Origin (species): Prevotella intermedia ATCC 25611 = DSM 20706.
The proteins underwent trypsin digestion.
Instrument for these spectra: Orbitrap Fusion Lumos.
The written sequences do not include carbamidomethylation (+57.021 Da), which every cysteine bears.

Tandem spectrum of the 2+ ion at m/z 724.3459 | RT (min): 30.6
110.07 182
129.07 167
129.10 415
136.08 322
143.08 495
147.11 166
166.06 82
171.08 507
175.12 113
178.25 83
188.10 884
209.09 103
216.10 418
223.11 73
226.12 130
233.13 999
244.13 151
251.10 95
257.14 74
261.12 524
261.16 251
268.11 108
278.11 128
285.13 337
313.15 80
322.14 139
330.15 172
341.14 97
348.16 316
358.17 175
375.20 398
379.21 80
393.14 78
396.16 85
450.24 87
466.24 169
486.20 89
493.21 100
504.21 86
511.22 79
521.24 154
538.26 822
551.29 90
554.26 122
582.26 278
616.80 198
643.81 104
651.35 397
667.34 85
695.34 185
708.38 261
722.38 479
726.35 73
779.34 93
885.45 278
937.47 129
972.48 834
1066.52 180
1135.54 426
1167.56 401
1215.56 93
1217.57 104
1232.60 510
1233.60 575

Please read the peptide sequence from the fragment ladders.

From precursor m/z 724.3459 and charge 2+, the neutral mass comes to 1446.677 Da.

Stepping through the y ions from the C-terminus, beginning from water plus a proton (19.018):
y1 147.11: +128.09 = K
y2 261.16: +114.05 = N
y3 375.20: +114.04 = N
y4 538.26: +163.06 = Y
y5 651.35: +113.09 = L/I
y6 722.38: +71.03 = A
y7 885.45: +163.07 = Y
y8 972.48: +87.03 = S
y9 1135.54: +163.06 = Y
y10 1232.60: +97.06 = P
The last y ion falls 215.08 short of MH+, which corresponds to tentatively N + T, or Q + S, order unknown

The b-ion series, read from the N-terminus, with a start of 1.007 (one proton):
b2 216.10: +215.09 = tentatively N + T, or Q + S, order unknown
b3 313.15: +97.05 = P

Partial sequence: [215.09 Da]PYSYALYNNK. Mass does not tell L from I, so L stands for either.

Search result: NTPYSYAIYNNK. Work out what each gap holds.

215.09: NT, 215.091 by calculation
Calculated mass 1446.678 Da; observed 1446.677 Da.

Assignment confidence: 0.99
Interpreted peaks: 233.13 (internal PY-CO), 188.10 (a2), 972.48 (y8), 538.26 (y4), 1233.60 (y10 13C), 261.12 (internal PY), 1232.60 (y10), 722.38 (y6), 1135.54 (y9), 216.10 (b2), 129.10 (y1-H2O), 375.20 (y3), 651.35 (y5), 136.08 (Y immonium), 348.16 (internal PYS), 582.26 (internal PYSYA), 885.45 (y7), 261.16 (y2), 616.80 (y10²⁺), 695.34 (internal PYSYAI), 358.17 (y3-NH3), 330.15 (internal PYS-H2O), 147.11 (y1), 521.24 (y4-NH3), 244.13 (y2-NH3), 322.14 (internal SYA), 278.11 (internal YN), 251.10 (internal YS), 779.34 (b7-H2O), 1215.56 (y10-NH3), 313.15 (b3), 511.22 (internal PYSY), 223.11 (internal YS-CO)